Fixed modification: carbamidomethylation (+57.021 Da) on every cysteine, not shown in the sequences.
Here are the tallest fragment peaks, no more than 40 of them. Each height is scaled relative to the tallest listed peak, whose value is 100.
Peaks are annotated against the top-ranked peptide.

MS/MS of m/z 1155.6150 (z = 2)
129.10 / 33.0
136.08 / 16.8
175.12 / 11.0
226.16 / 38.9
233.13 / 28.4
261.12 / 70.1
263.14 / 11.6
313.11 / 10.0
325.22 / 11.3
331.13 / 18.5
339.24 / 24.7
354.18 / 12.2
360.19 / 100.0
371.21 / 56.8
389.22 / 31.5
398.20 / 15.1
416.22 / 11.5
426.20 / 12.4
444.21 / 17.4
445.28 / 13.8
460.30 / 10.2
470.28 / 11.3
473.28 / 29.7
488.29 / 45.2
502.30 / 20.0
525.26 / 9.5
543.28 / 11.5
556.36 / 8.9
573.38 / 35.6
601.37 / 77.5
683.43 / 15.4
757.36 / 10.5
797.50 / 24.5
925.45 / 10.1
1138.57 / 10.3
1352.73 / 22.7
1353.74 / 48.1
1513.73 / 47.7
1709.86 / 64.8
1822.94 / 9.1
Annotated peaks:
y1	175.12
y10	925.45
y12	1138.57
y15	1513.73
y15^2	757.36
y17	1709.86
y18	1822.94
b2	226.16
b3	389.22
b4	488.29
b5	601.37
b7	797.50
b3-H2O	371.21
b4-H2O	470.28
a5	573.38
internal PY-CO	233.13
internal PY	261.12
internal YV	263.14
internal PYV	360.19
internal PYVL	473.28
imm Y	136.08
Match: KPYVLPVPFMNVLNGGSHAGGR
Reliability: 90%
Modified residues: none; Chemical formula: C105H164N30O27S; Monoisotopic mass: 2309.2103 Da; Matched intensity: 69%; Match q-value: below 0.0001; Protein match: Enolase (emp-7, Q7RV85); Taxon: Neurospora crassa; Precursor neutral mass: 2309.215 Da

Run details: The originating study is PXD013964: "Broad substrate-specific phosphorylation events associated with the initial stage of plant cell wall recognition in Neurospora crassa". Sample: Neurospora crassa. Sample details: strain: FGSC 2489; genotype: wild type; medium: Vogel's salts, pre-grown on 2% sucrose; treatment: cellobiose; dose: 0.5%; time: 2 minute. Proteins were proteolysed with trypsin. Spectrometer: Q Exactive.